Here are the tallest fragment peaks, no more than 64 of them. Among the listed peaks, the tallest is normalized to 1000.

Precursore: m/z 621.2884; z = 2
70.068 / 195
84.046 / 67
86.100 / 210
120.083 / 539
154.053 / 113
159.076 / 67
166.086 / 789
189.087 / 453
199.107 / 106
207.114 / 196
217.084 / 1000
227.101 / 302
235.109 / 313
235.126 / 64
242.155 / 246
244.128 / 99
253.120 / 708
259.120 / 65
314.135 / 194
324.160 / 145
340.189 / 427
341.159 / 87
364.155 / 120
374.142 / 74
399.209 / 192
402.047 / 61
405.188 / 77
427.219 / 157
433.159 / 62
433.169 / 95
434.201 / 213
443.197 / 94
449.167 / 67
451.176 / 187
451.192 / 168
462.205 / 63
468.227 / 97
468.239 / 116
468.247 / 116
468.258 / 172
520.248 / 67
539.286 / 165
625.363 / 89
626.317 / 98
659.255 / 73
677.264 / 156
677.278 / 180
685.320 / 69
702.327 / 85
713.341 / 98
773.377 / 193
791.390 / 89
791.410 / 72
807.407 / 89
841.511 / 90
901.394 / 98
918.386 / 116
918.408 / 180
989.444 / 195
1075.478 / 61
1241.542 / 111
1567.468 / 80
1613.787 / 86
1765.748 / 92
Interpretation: SEFSPELQASF
ID confidence: secure, 99%
Runners-up: none in contention
Modified residues: none
Calculated monoisotopic mass: 1240.5612 Da
Precursor error: +0.9 ppm
Share of listed intensity explained: 66%
Cleavages seen: 7 of 10
Protein: Hemoglobin fetal subunit beta (P02081)
Residues: 119-129
Residues whose order the peaks leave open: S1-E2, P5-E6, L7-Q8
Annotation: 70.068 is imm(P), 120.083 is imm(F), 159.076 is int. AS, 166.086 is y(1)+, 189.087 is a(2)+, 199.107 is int. PE-CO, 217.084 is b(2)+, 227.101 is int. PE, 235.109 is y(2)-H2O+, 253.120 is y(2)+, 314.135 is int. SPE, 324.160 is y(3)+, 340.189 is int. PEL, 364.155 is b(3)+, 427.219 is int. SPEL, 433.169 is b(4)-H2O+, 434.201 is y(4)-H2O+, 451.176 is b(4)+, 468.247 is int. PELQ, 539.286 is int. PELQA, 626.317 is int. PELQAS, 659.255 is b(6)-H2O+, 677.278 is b(6)+, 773.377 is y(7)-H2O+, 791.390 is y(7)+, 901.394 is b(8)-NH3+, 918.408 is b(8)+, 989.444 is b(9)+

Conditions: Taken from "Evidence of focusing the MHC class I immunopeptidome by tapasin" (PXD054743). Sample species: Homo sapiens. Recorded for this sample: strain: LCL 721.220; material: B-lymphoblast cell line; genotype: HLA-B*44:05 with tapasin; extract: MHC class I immunoaffinity purified peptides, acid eluted; fraction: 1. Enzyme: none (no digestion step). The instrument was TripleTOF 5600.